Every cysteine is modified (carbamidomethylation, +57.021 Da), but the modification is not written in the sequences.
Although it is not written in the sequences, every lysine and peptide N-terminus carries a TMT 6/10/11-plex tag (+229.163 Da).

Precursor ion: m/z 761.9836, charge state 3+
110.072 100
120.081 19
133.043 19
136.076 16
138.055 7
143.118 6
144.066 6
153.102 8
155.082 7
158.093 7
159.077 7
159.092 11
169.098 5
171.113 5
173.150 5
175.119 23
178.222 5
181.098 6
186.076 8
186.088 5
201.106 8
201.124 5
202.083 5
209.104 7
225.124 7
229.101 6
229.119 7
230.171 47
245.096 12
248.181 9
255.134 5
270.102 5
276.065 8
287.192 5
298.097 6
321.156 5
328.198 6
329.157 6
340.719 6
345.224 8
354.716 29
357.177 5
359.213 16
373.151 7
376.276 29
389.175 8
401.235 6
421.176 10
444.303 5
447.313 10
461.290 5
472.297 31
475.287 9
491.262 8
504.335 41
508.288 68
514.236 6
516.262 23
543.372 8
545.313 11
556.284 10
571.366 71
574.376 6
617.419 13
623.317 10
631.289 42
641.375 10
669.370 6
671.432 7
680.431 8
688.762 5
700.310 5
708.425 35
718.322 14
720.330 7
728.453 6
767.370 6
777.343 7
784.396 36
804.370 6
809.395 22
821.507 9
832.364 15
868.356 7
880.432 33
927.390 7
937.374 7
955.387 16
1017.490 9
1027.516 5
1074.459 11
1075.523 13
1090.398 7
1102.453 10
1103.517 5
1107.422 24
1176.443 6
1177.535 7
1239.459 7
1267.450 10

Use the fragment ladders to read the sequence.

In neutral form, the 3+ precursor at m/z 761.9836 has a mass of 2282.929 Da.

For the y series, read from the C-terminus and start from water plus a proton (19.018):
y1 175.119: +156.101 = R
y3 345.224: +170.105 = tentatively A + V, or G + L/I, order unknown
y4 508.288: +163.064 = Y
y5 623.317: +115.029 = D
y6 809.395: +186.078 = W
y7 880.432: +71.037 = A
y8 1017.490: +137.058 = H
Spacing between the final y ion and MH+: 1266.45 = an unread stretch

b ladder (N-terminus first), start = proton (1.007):
b1 287.192: +286.185 = G with the terminal +229.16
b2 401.235: +114.043 = N
b3 516.262: +115.027 = a mass that would fit D
b4 631.289: +115.027 = D
b5 718.322: +87.033 = S
b6 832.364: +114.042 = N
b8 1107.422: +275.058 = tentatively C(+57.02) + D, order unknown
b9 1267.450: +160.028 = C(+57.02)

Result: GN(115.027 Da)DSN(275.058 Da)CHAWDY(170.105 Da)R, incomplete where a mass is shown.

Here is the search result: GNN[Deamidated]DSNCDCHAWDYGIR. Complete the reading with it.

N[Deamidated] weighs 115.027, for the gap of 115.027.
C[Carbamidomethyl]D weighs 275.058, for the gap of 275.058.
GI weighs 170.106, for the gap of 170.105.
Total: 2282.927 Da calculated, 2282.929 Da from the precursor.

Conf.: probable, 90%
Runners-up: GN[Deamidated]NDSNCDCHAWDYGIR - unlikely, 5%
Peak identities for the leading candidate:
110.07 imm(H)
133.04 imm(C(cam))
136.08 imm(Y)
158.09 y1-NH3
159.09 imm(W)
175.12 y1
230.17 whole tag
287.19 b1
328.20 y3-NH3
345.22 y3
373.15 internal AWD
401.24 b2
491.26 y4-NH3
508.29 y4
516.26 b3
623.32 y5
631.29 b4
700.31 b5-H2O
718.32 b5
804.37 a6
809.40 y6
832.36 b6
880.43 y7
1017.49 y8
1090.40 b8-NH3
1107.42 b8
1239.46 a9
1267.45 b9